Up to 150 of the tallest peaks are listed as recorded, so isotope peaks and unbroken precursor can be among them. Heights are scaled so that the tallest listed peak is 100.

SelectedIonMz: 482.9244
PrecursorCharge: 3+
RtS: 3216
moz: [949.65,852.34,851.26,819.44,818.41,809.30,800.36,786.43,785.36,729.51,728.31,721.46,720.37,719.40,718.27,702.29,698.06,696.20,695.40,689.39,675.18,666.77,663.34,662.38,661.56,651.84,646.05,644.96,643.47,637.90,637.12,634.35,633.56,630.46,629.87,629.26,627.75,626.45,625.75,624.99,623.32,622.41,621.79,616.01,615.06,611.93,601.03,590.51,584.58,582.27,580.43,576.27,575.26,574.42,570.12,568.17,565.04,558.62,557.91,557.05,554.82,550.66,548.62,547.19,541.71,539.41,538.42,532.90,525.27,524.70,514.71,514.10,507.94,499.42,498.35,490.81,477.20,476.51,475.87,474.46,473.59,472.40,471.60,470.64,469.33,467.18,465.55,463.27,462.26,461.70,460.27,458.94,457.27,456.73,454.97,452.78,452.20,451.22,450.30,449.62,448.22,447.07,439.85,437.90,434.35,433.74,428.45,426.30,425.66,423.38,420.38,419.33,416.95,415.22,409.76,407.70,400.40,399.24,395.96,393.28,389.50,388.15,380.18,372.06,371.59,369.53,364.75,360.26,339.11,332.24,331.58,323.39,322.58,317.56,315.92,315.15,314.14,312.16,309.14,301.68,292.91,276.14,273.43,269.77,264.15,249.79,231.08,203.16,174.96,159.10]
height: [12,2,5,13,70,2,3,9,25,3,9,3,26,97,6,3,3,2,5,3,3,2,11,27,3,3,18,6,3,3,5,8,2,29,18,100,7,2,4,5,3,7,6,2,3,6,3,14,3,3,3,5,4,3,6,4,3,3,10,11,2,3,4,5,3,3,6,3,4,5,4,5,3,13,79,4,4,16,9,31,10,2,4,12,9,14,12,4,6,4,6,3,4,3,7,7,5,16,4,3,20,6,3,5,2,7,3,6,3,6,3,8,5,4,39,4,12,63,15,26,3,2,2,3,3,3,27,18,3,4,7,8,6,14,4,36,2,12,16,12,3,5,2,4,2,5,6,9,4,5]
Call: [+304.2071]-NGWGVMVSHR
ID confidence: 99%
Mods: a TMTpro tag on the N-terminus | Molecular formula: C57[13C]7H100N18[15N]2O16S | Error: -0.6 ppm | Matched intensity: 51% | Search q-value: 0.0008 | Peptide ends: one end was not made by the enzyme
Identified fragments:
312.16,y2
399.24,y3
498.35,y4
629.26,y5
315.15,y5^2
728.31,y6
364.75,y6^2
785.36,y7
393.28,y7^2
419.33,b1
662.38,b3
719.40,b4
818.41,b5
409.76,b5^2
949.65,b6
448.22,a2
159.10,immonium W
400.40,y3+i
420.38,b1+i
499.42,y4+i
663.34,b3+i
720.37,b4+i
729.51,y6+i
786.43,y7+i
819.44,b5+i

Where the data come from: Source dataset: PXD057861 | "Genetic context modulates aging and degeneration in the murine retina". Material from Mus musculus was analysed. Sample details: material: retina; mixed conditions: nine mouse strains at 4, 12 and 18 months, both sexes, plus pooled carrier channel. Cleavage enzyme: trypsin. Which instrument and fragmentation? Orbitrap Eclipse and CID. Fragments were measured at unit resolution, so match them within 0.5 m/z.